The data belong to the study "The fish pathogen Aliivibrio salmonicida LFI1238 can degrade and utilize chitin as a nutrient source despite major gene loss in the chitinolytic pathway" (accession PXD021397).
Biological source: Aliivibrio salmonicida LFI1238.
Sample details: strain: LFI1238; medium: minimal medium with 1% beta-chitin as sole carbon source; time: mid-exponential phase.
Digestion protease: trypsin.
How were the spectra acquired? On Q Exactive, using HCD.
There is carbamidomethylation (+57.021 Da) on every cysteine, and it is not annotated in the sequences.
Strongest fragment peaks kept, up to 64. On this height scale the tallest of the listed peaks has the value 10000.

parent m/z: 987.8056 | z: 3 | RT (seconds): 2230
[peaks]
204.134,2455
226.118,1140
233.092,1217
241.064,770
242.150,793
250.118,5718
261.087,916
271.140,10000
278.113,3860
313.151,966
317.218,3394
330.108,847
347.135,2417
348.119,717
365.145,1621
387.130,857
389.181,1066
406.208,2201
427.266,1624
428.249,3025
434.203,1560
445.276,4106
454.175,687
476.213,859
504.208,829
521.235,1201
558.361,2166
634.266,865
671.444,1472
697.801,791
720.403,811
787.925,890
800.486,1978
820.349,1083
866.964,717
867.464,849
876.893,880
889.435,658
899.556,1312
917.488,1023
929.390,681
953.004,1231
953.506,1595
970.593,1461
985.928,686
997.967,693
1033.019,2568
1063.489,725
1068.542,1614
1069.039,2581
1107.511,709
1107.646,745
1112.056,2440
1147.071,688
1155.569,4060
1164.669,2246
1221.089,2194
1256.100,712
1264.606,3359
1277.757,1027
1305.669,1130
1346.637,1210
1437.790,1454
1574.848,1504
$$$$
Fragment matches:
204.134 → y2
317.218 → y3
445.276 → y4
558.361 → y5
671.444 → y6
800.486 → y7
899.556 → y8
970.593 → y9
1107.646 → y10
1164.669 → y11
1277.757 → y12
1437.790 → y13
1574.848 → y14
787.925 → y14 2+
866.964 → y16 2+
917.488 → y17 2+
953.004 → y18 2+
1033.019 → y19 2+
1068.542 → y20 2+
1112.056 → y21 2+
1155.569 → y22 2+
1221.089 → y23 2+
1264.606 → y24 2+
271.140 → b3
434.203 → b4
521.235 → b5
427.266 → y4-H2O
428.249 → y4-NH3
1256.100 → y24-NH3 2+
504.208 → b5-NH3
634.266 → b6-H2O
406.208 → a4
242.150 → internal IQ
250.118 → internal NY-CO
278.113 → internal NY
347.135 → internal NYS-H2O
365.145 → internal NYS
867.464 → y16 2+ M+1
953.506 → y18 2+ M+1
1069.039 → y20 2+ M+1
First choice: GVNYSMSSACATSAHCIGHAVELIQLGK
Chance of being right: 99%
Mods: only the fixed ones | Chemical formula: C124H201N37O41S3 | Calculated mass: 2960.3943 Da | Share of listed intensity explained: 81% | Taxon: Aliivibrio salmonicida | Observed mass: 2960.395 Da